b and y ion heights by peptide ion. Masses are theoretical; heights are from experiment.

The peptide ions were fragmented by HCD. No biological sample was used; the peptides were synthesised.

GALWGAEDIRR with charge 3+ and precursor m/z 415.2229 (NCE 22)
- 129.066	3 b2
- 175.119	1 y1
- 222.656	7 y3++
- 242.150	6 b3
- 280.169	1 y4++
- 344.690	1 y5++
- 380.209	2 y6++
- 408.720	63 y7++
- 428.229	2 b4
- 444.304	1 y3
- 485.251	1 b5
- 501.759	100 y8++
- 558.301	33 y9++
- 816.432	1 y7

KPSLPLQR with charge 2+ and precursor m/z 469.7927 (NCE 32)
- 175.119	10 y1
- 226.155	12 b2
- 257.161	2 y4++
- 313.703	2 y5++
- 405.745	31 y7++
- 426.271	5 b4
- 513.314	45 y4
- 626.398	10 y5
- 713.430	41 y6
- 810.483	100 y7

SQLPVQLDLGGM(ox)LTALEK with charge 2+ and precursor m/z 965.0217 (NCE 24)
- 147.113	3 y1
- 216.098	32 b2
- 276.155	5 y2
- 329.182	17 b3
- 389.239	5 y3
- 426.235	2 b4
- 460.277	5 y4
- 525.303	6 b5
- 561.324	4 y5
- 653.362	7 b6
- 674.408	2 y6
- 702.874	3 y13++
- 752.408	1 y14++
- 766.446	8 b7
- 800.934	100 y15++
- 821.444	1 y7
- 857.476	35 y16++
- 878.465	6 y8
- 881.473	3 b8
- 921.506	1 y17++
- 935.487	19 y9
- 994.557	5 b9
- 1048.571	9 y10
- 1051.578	1 b10
- 1108.600	1 b11
- 1163.598	18 y11
- 1255.635	1 b12
- 1276.682	13 y12
- 1368.719	1 b13
- 1404.740	9 y13
- 1469.767	1 b14
- 1503.809	3 y14
- 1540.804	1 b15
- 1600.861	26 y15
- 1653.888	1 b16
- 1713.946	2 y16
- 1782.931	1 b17

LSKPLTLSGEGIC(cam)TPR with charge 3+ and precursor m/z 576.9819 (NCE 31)
- 175.119	14 y1
- 201.123	16 b2
- 267.129	8 y4++
- 272.172	21 y2
- 320.705	3 b6++
- 323.671	4 y5++
- 329.218	2 b3
- 352.181	2 y6++
- 373.219	18 y3
- 426.271	2 b4
- 449.274	2 b9++
- 513.795	3 b10++
- 533.250	100 y4
- 640.403	15 b6
- 646.334	22 y5
- 700.864	5 y13++
- 703.356	77 y6
- 729.387	2 b14++
- 753.487	9 b7
- 764.911	6 y14++
- 808.427	10 y15++
- 832.398	16 y7
- 840.519	2 b8
- 889.420	33 y8
- 897.540	6 b9
- 976.452	29 y9
- 1083.604	9 b11
- 1089.536	3 y10
- 1190.583	3 y11

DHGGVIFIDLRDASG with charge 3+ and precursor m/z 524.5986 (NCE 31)
- 163.071	20 y2
- 253.093	18 b2
- 367.136	10 b4
- 466.204	60 b5
- 505.237	11 y5
- 579.289	81 b6
- 618.321	44 y6
- 705.362	6 b13++
- 726.357	44 b7
- 733.348	100 y7
- 846.432	26 y8
- 993.500	5 y9

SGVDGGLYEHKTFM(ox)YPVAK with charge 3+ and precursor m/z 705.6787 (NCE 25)
- 145.061	9 b2
- 147.113	6 y1
- 218.150	3 y2
- 244.129	19 b3
- 359.156	15 b4
- 414.271	4 y4
- 416.178	2 b5
- 473.199	1 b6
- 550.794	4 y9++
- 577.334	2 y5
- 586.283	9 b7
- 619.324	9 y10++
- 622.799	3 b12++
- 683.845	7 y11++
- 696.333	5 b13++
- 724.370	3 y6
- 749.346	2 b8
- 765.376	21 y12++
- 821.919	8 y13++
- 850.429	16 y14++
- 871.438	5 y7
- 878.940	52 y15++
- 936.453	100 y16++
- 949.443	4 b17++
- 972.486	4 y8
- 984.962	3 b18++
- 985.988	10 y17++
- 1014.498	3 y18++
- 1100.581	2 y9
- 1366.682	1 y11

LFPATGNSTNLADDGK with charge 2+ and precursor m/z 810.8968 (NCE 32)
- 147.113	16 y1
- 204.134	31 y2
- 261.160	15 b2
- 319.161	22 y3
- 434.188	17 y4
- 505.225	30 y5
- 596.776	6 y12++
- 618.309	11 y6
- 680.821	100 y14++
- 732.352	14 y7
- 754.355	5 y15++
- 833.400	19 y8
- 920.432	25 y9
- 1034.475	11 y10
- 1091.496	38 y11
- 1116.568	5 b11
- 1192.544	52 y12
- 1263.581	28 y13
- 1360.634	41 y14

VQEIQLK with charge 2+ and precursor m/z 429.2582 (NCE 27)
- 147.113	6 y1
- 228.134	30 b2
- 251.173	1 y4++
- 260.197	13 y2
- 357.177	4 b3
- 379.724	7 y6++
- 388.255	12 y3
- 470.261	1 b4
- 501.340	18 y4
- 598.320	1 b5
- 630.382	100 y5
- 758.441	41 y6

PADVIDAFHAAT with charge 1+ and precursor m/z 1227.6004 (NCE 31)
- 284.124	27 b3
- 383.193	45 b4
- 399.199	42 y4
- 496.277	21 b5
- 546.267	19 y5
- 611.304	32 b6
- 617.304	21 y6
- 682.341	42 b7
- 732.331	17 y7
- 829.409	33 b8
- 845.415	9 y8
- 944.484	8 y9
- 966.468	92 b9
- 1037.505	100 b10
- 1059.510	3 y10
- 1108.542	58 b11

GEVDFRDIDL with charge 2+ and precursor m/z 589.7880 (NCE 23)
- 132.102	26 y1
- 187.071	65 b2
- 247.129	61 y2
- 286.140	21 b3
- 401.167	8 b4
- 466.727	3 b8++
- 475.240	1 y4
- 496.756	40 y8++
- 524.241	26 b9++
- 548.235	3 b5
- 561.277	2 y9++
- 631.341	12 y5
- 704.336	7 b6
- 778.409	34 y6
- 819.363	10 b7
- 893.436	100 y7
- 932.447	71 b8
- 992.505	62 y8
- 1047.474	49 b9

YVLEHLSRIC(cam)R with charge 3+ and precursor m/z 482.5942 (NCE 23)
- 175.119	1 y1
- 263.139	14 b2
- 302.671	1 y4++
- 346.187	1 y5++
- 376.223	1 b3
- 402.729	1 y6++
- 448.234	1 y3
- 471.259	8 y7++
- 499.775	1 b8++
- 505.266	1 b4
- 535.780	13 y8++
- 592.322	100 y9++
- 641.856	11 y10++
- 755.409	1 b6